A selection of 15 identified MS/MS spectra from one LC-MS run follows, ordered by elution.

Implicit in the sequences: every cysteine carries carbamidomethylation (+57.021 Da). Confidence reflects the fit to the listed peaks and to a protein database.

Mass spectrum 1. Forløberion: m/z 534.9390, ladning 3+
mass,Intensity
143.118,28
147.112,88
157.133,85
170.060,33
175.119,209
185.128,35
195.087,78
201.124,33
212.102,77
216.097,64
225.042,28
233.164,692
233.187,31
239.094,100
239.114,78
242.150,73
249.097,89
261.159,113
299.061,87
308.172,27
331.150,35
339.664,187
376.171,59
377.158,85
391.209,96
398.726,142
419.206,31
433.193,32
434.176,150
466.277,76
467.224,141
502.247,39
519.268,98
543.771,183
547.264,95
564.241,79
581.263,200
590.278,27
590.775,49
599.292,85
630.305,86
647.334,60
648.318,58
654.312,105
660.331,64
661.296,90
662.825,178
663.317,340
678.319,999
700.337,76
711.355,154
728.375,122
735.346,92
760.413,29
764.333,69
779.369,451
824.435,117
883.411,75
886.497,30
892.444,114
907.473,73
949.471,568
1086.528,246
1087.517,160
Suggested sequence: FLQQHGITPNYER
Assignment confidence: almost certain
Molecular formula: C72H107N21O21 | Monoisotopic mass: 1601.7950 Da | Measured neutral mass: 1601.795 Da
Ions assigned:
- y1, 175.119
- y3, 467.224
- y4, 581.263
- y5, 678.319
- y5^2, 339.664
- y6, 779.369
- y7, 892.444
- y8, 949.471
- y9, 1086.528
- y9^2, 543.771
- y12^2, 728.375
- b2, 261.159
- b6, 711.355
- b7, 824.435
- y4-NH3, 564.241
- y5-NH3, 661.296
- y5-NH3^2, 331.150
- y10-NH3^2, 599.292
- y11-H2O^2, 662.825
- y11-NH3^2, 663.317
- b8-H2O, 907.473
- a2, 233.164
- internal HG, 195.087
- internal PN, 212.102
- internal LQ, 242.150
- internal HGI, 308.172

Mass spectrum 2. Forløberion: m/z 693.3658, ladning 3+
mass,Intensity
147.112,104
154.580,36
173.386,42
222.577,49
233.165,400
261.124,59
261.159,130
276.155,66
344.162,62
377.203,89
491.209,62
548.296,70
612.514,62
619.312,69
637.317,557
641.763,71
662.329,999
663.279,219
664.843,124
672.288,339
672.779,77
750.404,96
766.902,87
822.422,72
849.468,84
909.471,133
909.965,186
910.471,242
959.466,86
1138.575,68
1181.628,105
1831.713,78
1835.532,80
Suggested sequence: FLSAQHHALSHVIPYTEK
Assignment confidence: highly likely
Molecular formula: C96H144N26O26 | Monoisotopic mass: 2077.0745 Da | Measured neutral mass: 2077.076 Da
Ions assigned:
- y1, 147.112
- y2, 276.155
- y3, 377.203
- y5, 637.317
- y6, 750.404
- y7, 849.468
- y16^2, 909.471
- b2, 261.159
- b12^2, 664.843
- y5-H2O, 619.312
- a2, 233.165
- internal PYTE, 491.209
- y16^2 M+1, 909.965
- y16^2 M+2, 910.471

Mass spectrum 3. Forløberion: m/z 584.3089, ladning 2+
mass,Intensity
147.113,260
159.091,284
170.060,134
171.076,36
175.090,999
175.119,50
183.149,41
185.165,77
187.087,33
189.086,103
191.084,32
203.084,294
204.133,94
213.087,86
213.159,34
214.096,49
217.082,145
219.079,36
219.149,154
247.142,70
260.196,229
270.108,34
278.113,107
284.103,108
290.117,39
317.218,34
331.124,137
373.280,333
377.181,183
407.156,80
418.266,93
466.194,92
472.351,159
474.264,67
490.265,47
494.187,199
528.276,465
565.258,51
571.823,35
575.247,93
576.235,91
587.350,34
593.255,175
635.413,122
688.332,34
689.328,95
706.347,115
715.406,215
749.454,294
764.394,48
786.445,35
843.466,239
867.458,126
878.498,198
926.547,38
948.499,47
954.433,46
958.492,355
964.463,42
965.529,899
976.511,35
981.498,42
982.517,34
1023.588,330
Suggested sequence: AMSENYVLLK
Assignment confidence: almost certain
Molecular formula: C52H86N12O16S | Monoisotopic mass: 1166.6005 Da | Measured neutral mass: 1166.603 Da
Ions assigned:
- y1, 147.113
- y2, 260.196
- y3, 373.280
- y4, 472.351
- y5, 635.413
- y6, 749.454
- y7, 878.498
- y8, 965.529
- b2, 203.084
- b3, 290.117
- y8-NH3, 948.499
- y8-H2O^2, 474.264
- a2, 175.090
- internal VL-CO, 185.165
- internal SE-CO, 189.086
- internal MS-CO, 191.084
- internal VL, 213.159
- internal SE, 217.082
- internal MS, 219.079
- internal NY, 278.113
- internal SEN, 331.124
- internal NYV, 377.181
- internal ENY, 407.156
- internal NYVL, 490.265
- internal SENY, 494.187
Probable second peptide in the scan: WNGGTSFTLGK [z=2] - y2 204.133, y3 317.218, y4 418.266, y9 867.458, y10 981.498

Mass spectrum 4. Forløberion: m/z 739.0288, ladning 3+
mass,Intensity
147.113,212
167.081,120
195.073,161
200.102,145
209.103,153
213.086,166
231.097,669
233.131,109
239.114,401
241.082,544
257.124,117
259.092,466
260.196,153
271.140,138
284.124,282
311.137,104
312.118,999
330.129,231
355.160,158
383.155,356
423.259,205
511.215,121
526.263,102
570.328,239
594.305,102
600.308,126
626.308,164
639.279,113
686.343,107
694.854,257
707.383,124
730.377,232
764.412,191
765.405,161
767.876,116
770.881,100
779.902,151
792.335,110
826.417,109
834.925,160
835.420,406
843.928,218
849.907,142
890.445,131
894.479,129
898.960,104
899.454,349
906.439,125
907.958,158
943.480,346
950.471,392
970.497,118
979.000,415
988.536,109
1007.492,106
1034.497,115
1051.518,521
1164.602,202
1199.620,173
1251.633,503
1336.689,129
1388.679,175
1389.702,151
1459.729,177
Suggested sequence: EEAAQQVAHSLTGEGHFYIK
Assignment confidence: almost certain
Molecular formula: C98H147N27O32 | Monoisotopic mass: 2214.0705 Da | Measured neutral mass: 2214.065 Da
Ions assigned:
- y1, 147.113
- y2, 260.196
- y3, 423.259
- y4, 570.328
- y5, 707.383
- y6, 764.412
- y8, 950.471
- y9, 1051.518
- y9^2, 526.263
- y10, 1164.602
- y11, 1251.633
- y12^2, 694.854
- y13, 1459.729
- y14^2, 779.902
- y15^2, 843.928
- y16^2, 907.958
- y17^2, 943.480
- y18^2, 979.000
- b2, 259.092
- b3, 330.129
- y9-NH3, 1034.497
- y12-NH3^2, 686.343
- y15-H2O^2, 834.925
- y15-NH3^2, 835.420
- y16-H2O^2, 898.960
- y16-NH3^2, 899.454
- b2-H2O, 241.082
- b3-H2O, 312.118
- b4-H2O, 383.155
- b5-H2O, 511.215
- b6-H2O, 639.279
- a2, 231.097
- internal AQ, 200.102
- internal AH, 209.103
- internal QQ, 257.124
- internal AAQ, 271.140
- internal FY, 311.137

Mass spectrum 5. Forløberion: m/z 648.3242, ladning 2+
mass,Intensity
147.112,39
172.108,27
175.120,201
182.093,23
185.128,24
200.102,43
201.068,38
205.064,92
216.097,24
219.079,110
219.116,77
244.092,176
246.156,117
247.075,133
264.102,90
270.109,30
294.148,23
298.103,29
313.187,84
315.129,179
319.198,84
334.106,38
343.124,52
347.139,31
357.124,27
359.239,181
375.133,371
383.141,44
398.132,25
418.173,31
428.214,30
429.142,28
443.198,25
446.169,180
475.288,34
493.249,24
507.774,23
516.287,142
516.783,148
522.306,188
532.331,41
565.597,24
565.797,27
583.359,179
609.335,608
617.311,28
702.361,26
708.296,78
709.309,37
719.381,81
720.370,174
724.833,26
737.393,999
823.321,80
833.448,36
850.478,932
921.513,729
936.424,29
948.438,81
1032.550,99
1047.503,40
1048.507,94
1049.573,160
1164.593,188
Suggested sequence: MDQALQSYLAR
Assignment confidence: almost certain
Molecular formula: C55H90N16O18S | Monoisotopic mass: 1294.6340 Da | Measured neutral mass: 1294.634 Da
Ions assigned:
- y1, 175.120
- y2, 246.156
- y3, 359.239
- y4, 522.306
- y5, 609.335
- y6, 737.393
- y7, 850.478
- y8, 921.513
- y9, 1049.573
- y10, 1164.593
- b2, 247.075
- b3, 375.133
- b4, 446.169
- y6-H2O, 719.381
- y6-NH3, 720.370
- y7-NH3, 833.448
- y9-NH3, 1032.550
- y9-H2O^2, 516.287
- b3-H2O, 357.124
- b4-NH3, 429.142
- a2, 219.079
- a3, 347.139
- a4, 418.173
- internal QA-CO, 172.108
- internal AL, 185.128
- internal QA, 200.102
- internal QS, 216.097
- internal DQ, 244.092
- internal QAL, 313.187
- internal DQA, 315.129
- internal DQAL, 428.214

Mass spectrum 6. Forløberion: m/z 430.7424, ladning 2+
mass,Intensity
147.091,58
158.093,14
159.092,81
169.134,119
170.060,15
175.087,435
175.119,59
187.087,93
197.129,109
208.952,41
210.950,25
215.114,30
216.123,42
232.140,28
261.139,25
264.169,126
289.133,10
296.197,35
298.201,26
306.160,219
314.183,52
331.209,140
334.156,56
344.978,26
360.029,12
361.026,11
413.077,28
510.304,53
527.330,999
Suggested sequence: FWPVVGR
Assignment confidence: almost certain
Molecular formula: C43H61N11O8 | Monoisotopic mass: 859.4705 Da | Measured neutral mass: 859.470 Da
Ions assigned:
- y1, 175.119
- y2, 232.140
- y3, 331.209
- y5, 527.330
- y5^2, 264.169
- b2, 334.156
- y1-NH3, 158.093
- y2-NH3, 215.114
- y3-NH3, 314.183
- y5-NH3, 510.304
- a2, 306.160
- internal PV-CO, 169.134
- internal PV, 197.129
- internal PVV, 296.197
- immonium W, 159.092

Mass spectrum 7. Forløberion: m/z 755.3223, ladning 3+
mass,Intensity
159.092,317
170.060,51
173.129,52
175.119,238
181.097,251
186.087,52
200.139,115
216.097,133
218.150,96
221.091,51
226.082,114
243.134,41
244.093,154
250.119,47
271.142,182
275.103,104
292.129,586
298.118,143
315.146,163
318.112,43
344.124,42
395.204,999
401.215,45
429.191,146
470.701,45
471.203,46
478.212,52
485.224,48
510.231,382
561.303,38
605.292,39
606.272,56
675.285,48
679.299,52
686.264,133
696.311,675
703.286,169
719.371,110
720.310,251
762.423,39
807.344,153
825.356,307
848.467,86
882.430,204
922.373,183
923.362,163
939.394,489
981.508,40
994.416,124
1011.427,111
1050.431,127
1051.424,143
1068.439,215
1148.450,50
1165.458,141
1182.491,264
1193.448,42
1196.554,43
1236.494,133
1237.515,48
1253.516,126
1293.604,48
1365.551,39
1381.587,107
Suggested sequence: YQWQNYGAANENEWDGYR
Assignment confidence: almost certain
Molecular formula: C101H130N28O33 | Monoisotopic mass: 2262.9355 Da | Measured neutral mass: 2262.945 Da
Ions assigned:
- y1, 175.119
- y3, 395.204
- y4, 510.231
- y5, 696.311
- y6, 825.356
- y7, 939.394
- y8, 1068.439
- y9, 1182.491
- y10, 1253.516
- y12, 1381.587
- b2, 292.129
- b3, 478.212
- b4, 606.272
- b5, 720.310
- b8, 1011.427
- y6-H2O, 807.344
- y8-H2O, 1050.431
- y8-NH3, 1051.424
- y9-NH3, 1165.458
- y10-NH3, 1236.494
- b2-NH3, 275.103
- b5-NH3, 703.286
- b7-H2O, 922.373
- b7-NH3, 923.362
- b8-NH3, 994.416
- internal AN, 186.087
- internal NE-CO, 216.097
- internal YG, 221.091
- internal NE-H2O, 226.082
- internal NE, 244.093
- internal QW, 315.146
- internal WQN, 429.191
- immonium W, 159.092

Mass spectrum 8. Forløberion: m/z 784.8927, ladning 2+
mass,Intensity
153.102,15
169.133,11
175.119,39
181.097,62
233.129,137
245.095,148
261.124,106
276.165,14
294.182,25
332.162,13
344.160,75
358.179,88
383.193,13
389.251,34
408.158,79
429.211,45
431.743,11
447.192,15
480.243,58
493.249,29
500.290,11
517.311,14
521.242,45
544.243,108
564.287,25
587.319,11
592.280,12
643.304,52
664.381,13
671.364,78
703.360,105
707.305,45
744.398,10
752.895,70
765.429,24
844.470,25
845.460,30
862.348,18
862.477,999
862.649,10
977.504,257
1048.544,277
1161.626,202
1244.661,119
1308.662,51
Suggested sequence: YPM(ox)LADPTFQLTR
Assignment confidence: almost certain
Molecular formula: C71H109N17O21S | Monoisotopic mass: 1567.7705 Da | Measured neutral mass: 1567.771 Da
Ions assigned:
- y1, 175.119
- y2, 276.165
- y3, 389.251
- y4, 517.311
- y5, 664.381
- y6, 765.429
- y7, 862.477
- y7^2, 431.743
- y8, 977.504
- y9, 1048.544
- y10, 1161.626
- y11, 1308.662
- y12^2, 703.360
- b2, 261.124
- b3, 408.158
- b4, 521.242
- b5, 592.280
- b6, 707.305
- y7-H2O, 844.470
- y11-CH4SO, 1244.661
- y12-CH4SO^2, 671.364
- b3-CH4SO, 344.160
- b6-CH4SO, 643.304
- a2, 233.129
- a4, 493.249
- a5, 564.287
- parent-CH4SO^2, 752.895
- internal PM(ox), 245.095
- internal M(ox)LA, 332.162
- internal PM(ox)L, 358.179
- internal M(ox)LAD, 447.192
- internal PM(ox)LAD, 544.243
- internal PTFQL, 587.319

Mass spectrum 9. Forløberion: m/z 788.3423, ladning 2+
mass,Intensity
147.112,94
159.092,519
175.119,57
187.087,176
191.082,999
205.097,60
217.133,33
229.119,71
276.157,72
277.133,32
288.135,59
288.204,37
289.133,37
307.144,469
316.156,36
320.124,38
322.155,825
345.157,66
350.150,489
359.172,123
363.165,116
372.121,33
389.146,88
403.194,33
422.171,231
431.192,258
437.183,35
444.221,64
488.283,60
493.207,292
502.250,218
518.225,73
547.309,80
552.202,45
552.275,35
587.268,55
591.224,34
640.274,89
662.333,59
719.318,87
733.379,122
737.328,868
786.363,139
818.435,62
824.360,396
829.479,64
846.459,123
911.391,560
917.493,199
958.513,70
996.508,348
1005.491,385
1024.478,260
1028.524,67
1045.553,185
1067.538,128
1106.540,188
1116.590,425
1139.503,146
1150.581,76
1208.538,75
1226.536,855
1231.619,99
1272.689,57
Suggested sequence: YWSDLSSPFADCK
Assignment confidence: almost certain
Molecular formula: C71H98N16O23S | Monoisotopic mass: 1574.6711 Da | Measured neutral mass: 1574.670 Da
Ions assigned:
- y1, 147.112
- y2, 307.144
- y3, 422.171
- y4, 493.207
- y5, 640.274
- y6, 737.328
- y7, 824.360
- y8, 911.391
- y9, 1024.478
- y10, 1139.503
- y11, 1226.536
- b2, 350.150
- b3, 437.183
- y2-H2O, 289.133
- y6-H2O, 719.318
- a2, 322.155
- internal DL, 229.119
- internal WSD, 389.146
- internal PFAD, 431.192
- internal PFADC, 591.224
- immonium W, 159.092
Probable second peptide in the scan: ETIDASEELVAEIR [z=2] - y1 175.119, y2 288.204, y4 488.283, y7 829.479, y9 1045.553, y10 1116.590, y11 1231.619

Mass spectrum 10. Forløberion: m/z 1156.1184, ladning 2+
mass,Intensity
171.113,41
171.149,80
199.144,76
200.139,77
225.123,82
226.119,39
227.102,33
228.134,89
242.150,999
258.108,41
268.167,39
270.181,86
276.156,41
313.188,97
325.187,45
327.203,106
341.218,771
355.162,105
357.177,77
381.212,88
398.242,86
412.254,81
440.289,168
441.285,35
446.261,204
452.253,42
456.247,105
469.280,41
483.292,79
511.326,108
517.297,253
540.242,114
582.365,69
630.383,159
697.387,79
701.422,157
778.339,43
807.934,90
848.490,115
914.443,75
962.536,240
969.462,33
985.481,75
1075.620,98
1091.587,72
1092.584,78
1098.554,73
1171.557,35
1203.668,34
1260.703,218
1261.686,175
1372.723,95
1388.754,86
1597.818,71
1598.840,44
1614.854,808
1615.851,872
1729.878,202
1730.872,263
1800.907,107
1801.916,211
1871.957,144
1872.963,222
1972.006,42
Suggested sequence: IQVVAADPEQGQINFALAGLEK
Assignment confidence: almost certain
Molecular formula: C103H167N27O33 | Monoisotopic mass: 2310.2220 Da | Measured neutral mass: 2310.222 Da
Ions assigned:
- y2, 276.156
- y4, 446.261
- y5, 517.297
- y6, 630.383
- y7, 701.422
- y8, 848.490
- y9, 962.536
- y10, 1075.620
- y11, 1203.668
- y12, 1260.703
- y13, 1388.754
- y15, 1614.854
- y15^2, 807.934
- y16, 1729.878
- y17, 1800.907
- y18, 1871.957
- b2, 242.150
- b3, 341.218
- b4, 440.289
- b5, 511.326
- b6, 582.365
- b7, 697.387
- y15-NH3, 1597.818
- b2-NH3, 225.123
- internal VA, 171.113
- internal VV-CO, 171.149
- internal VV, 199.144
- internal QV-CO, 200.139
- internal PE, 227.102
- internal QV, 228.134
- internal EQ, 258.108
- internal VVA, 270.181
- internal ALAG, 313.188
- internal QVV, 327.203
- internal PEQ, 355.162
- internal VAAD, 357.177
- internal QVVA, 398.242
- internal PEQGQ, 540.242
- y15 M+1, 1615.851
- y16 M+1, 1730.872
- y17 M+1, 1801.916
- y18 M+1, 1872.963

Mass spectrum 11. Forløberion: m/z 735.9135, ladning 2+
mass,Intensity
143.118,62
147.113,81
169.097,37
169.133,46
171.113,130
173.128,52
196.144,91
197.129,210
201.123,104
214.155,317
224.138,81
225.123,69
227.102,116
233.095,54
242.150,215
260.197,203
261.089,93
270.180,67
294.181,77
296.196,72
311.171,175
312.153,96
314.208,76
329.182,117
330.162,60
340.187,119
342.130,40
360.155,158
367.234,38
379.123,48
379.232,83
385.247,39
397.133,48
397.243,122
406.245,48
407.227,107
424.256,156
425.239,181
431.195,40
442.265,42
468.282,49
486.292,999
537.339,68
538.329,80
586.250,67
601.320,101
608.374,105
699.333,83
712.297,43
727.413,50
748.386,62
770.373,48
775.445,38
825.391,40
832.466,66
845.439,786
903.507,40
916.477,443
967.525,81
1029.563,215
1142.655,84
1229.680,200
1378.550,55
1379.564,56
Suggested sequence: QLSLLAPFDPELK
Assignment confidence: almost certain
Molecular formula: C69H111N15O20 | Monoisotopic mass: 1469.8130 Da | Measured neutral mass: 1469.812 Da
Ions assigned:
- y1, 147.113
- y2, 260.197
- y4, 486.292
- y5, 601.320
- y6, 748.386
- y7, 845.439
- y8, 916.477
- y9, 1029.563
- y10, 1142.655
- y11, 1229.680
- b2, 242.150
- b3, 329.182
- b4, 442.265
- y4-H2O, 468.282
- b2-H2O, 224.138
- b2-NH3, 225.123
- b3-H2O, 311.171
- b3-NH3, 312.153
- b4-H2O, 424.256
- b4-NH3, 425.239
- b5-H2O, 537.339
- b5-NH3, 538.329
- b6-H2O, 608.374
- b9-H2O, 967.525
- a2, 214.155
- internal AP, 169.097
- internal LS-CO, 173.128
- internal LS, 201.123
- internal PE, 227.102
- internal LSL-H2O, 296.196
- internal LSL, 314.208
- internal PEL, 340.187
- internal DPE, 342.130
- internal PFD, 360.155
- internal SLLA, 385.247
- internal APFD, 431.195
- internal PFDPE, 586.250
- internal PFDPEL, 699.333

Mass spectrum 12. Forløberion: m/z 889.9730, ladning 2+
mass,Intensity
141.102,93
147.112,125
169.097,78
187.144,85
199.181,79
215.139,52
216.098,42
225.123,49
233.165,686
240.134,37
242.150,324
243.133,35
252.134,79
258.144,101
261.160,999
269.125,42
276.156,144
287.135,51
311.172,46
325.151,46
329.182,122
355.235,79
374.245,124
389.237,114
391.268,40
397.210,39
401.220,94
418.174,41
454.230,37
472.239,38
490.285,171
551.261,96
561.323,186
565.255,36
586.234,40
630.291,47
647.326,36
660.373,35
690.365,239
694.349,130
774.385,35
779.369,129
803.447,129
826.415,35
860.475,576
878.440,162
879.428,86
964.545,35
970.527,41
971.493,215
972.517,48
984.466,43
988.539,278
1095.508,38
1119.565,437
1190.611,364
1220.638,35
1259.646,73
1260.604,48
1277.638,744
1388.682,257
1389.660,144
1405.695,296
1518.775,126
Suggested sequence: FLIQSAMQGLEATIEK
Assignment confidence: almost certain
Molecular formula: C79H131N19O25S | Monoisotopic mass: 1777.9284 Da | Measured neutral mass: 1777.931 Da
Ions assigned:
- y1, 147.112
- y2, 276.156
- y3, 389.237
- y4, 490.285
- y5, 561.323
- y6, 690.365
- y7, 803.447
- y8, 860.475
- y9, 988.539
- y10, 1119.565
- y11, 1190.611
- y12, 1277.638
- y13, 1405.695
- y14, 1518.775
- b2, 261.160
- b3, 374.245
- b6, 660.373
- y2-H2O, 258.144
- y9-H2O, 970.527
- y9-NH3, 971.493
- y12-H2O, 1259.646
- y12-NH3, 1260.604
- y13-NH3, 1388.682
- y13-H2O^2, 694.349
- b7-NH3, 774.385
- a2, 233.165
- internal TI-CO, 187.144
- internal TI, 215.139
- internal QS, 216.098
- internal LE-H2O, 225.123
- internal IQ, 242.150
- internal LE, 243.133
- internal QSA-H2O, 269.125
- internal QSA, 287.135
- internal IQS-H2O, 311.172
- internal IQS, 329.182
- internal LIQ, 355.235
- internal QSAM, 418.174

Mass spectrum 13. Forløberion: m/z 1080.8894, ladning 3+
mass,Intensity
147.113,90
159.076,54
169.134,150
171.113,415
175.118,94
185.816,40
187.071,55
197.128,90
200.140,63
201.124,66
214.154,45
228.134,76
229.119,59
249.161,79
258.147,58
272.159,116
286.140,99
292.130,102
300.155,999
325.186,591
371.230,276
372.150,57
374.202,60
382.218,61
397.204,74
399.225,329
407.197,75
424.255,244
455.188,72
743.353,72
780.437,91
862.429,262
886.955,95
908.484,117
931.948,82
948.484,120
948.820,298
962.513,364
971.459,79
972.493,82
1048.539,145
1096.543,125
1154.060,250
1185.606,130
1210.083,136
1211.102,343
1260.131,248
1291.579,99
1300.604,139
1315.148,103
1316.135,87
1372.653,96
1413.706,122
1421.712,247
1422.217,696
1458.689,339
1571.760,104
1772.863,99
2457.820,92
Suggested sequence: LGEVPVQVLDQQYSLLSADHSVLENVMEK
Assignment confidence: highly likely
Molecular formula: C142H230N36O48S | Monoisotopic mass: 3239.6384 Da | Measured neutral mass: 3239.646 Da
Ions assigned:
- y1, 147.113
- y3, 407.197
- y7, 862.429
- y9, 1048.539
- y10, 1185.606
- y11, 1300.604
- y13, 1458.689
- y14, 1571.760
- y21^2, 1210.083
- y25^2, 1421.712
- b2, 171.113
- b3, 300.155
- b4, 399.225
- y2-H2O, 258.147
- y23-NH3^2, 1315.148
- a3, 272.159
- a4, 371.230
- internal GEV, 286.140
- internal PVQ, 325.186
- internal DQQ, 372.150
- internal VPVQ, 424.255
- y25^2 M+1, 1422.217

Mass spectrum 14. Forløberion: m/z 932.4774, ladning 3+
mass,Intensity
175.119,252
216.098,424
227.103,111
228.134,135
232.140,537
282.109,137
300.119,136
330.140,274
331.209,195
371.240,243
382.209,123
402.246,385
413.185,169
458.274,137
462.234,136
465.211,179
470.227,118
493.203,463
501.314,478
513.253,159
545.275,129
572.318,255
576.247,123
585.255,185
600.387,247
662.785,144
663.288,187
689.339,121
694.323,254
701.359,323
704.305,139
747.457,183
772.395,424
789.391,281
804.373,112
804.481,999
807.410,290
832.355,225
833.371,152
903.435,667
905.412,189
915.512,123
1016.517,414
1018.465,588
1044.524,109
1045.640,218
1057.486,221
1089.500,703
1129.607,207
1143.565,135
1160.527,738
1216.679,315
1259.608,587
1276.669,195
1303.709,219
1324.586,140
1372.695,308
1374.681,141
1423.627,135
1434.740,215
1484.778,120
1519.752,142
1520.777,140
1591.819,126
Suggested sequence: MTAGGLYIPDSVADTSGNLQGFVVAVGR
Assignment confidence: highly likely
Molecular formula: C122H195N33O40S | Monoisotopic mass: 2794.3960 Da | Measured neutral mass: 2794.410 Da
Ions assigned:
- y1, 175.119
- y2, 232.140
- y3, 331.209
- y4, 402.246
- y5, 501.314
- y6, 600.387
- y7, 747.457
- y8, 804.481
- y12, 1216.679
- y13, 1303.709
- b7, 694.323
- b8, 807.410
- y9-NH3, 915.512
- b6-H2O, 513.253
- b8-H2O, 789.391
- internal GGL, 228.134
- internal PDS-H2O, 282.109
- internal PDS, 300.119
- internal PDSVA, 470.227
- internal PDSVAD, 585.255

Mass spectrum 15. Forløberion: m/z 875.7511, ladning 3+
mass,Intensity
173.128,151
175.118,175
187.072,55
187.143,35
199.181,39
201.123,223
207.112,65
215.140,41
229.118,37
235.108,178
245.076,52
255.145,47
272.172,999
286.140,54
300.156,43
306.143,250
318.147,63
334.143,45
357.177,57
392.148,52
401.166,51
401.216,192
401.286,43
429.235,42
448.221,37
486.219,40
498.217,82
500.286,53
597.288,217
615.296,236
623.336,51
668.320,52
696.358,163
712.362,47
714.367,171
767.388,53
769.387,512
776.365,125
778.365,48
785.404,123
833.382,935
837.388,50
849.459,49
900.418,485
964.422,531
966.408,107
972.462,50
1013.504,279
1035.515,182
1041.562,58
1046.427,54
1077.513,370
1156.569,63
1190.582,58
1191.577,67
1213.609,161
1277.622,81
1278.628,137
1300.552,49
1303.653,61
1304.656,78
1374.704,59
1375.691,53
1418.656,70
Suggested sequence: VTIDDAVAADETFSILMGEM(ox)VEPR
Assignment confidence: almost certain
Molecular formula: C112H181N27O41S2 | Monoisotopic mass: 2624.2350 Da | Measured neutral mass: 2624.231 Da
Ions assigned:
- y1, 175.118
- y2, 272.172
- y3, 401.216
- y4, 500.286
- y6, 776.365
- y7, 833.382
- y8, 964.422
- y9, 1077.513
- y10, 1190.582
- y11, 1277.622
- b2, 201.123
- b4, 429.235
- b6, 615.296
- b7, 714.367
- b8, 785.404
- y2-NH3, 255.145
- y6-CH4SO, 712.362
- y7-CH4SO, 769.387
- y8-CH4SO, 900.418
- y9-CH4SO, 1013.504
- b6-H2O, 597.288
- b7-H2O, 696.358
- b8-H2O, 767.388
- a2, 173.128
- internal DA, 187.072
- internal TI-CO, 187.143
- internal FS-CO, 207.112
- internal TI, 215.140
- internal ID, 229.118
- internal FS, 235.108
- internal DE, 245.076
- internal DAV, 286.140
- internal DAVA, 357.177
- internal DDAV, 401.166
- y10 M+1, 1191.577

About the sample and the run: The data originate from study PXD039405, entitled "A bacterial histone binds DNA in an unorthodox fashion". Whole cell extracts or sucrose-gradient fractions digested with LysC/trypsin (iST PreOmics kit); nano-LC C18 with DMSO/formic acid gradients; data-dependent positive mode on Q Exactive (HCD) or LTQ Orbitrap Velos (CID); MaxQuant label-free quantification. Recorded for this sample: organism: Bdellovibrio bacteriovorus; material: cells; extract: whole cell extract; method: Q Exactive, HCD, 120 min gradient. Proteins were digested with trypsin. Fragmentation type: HCD.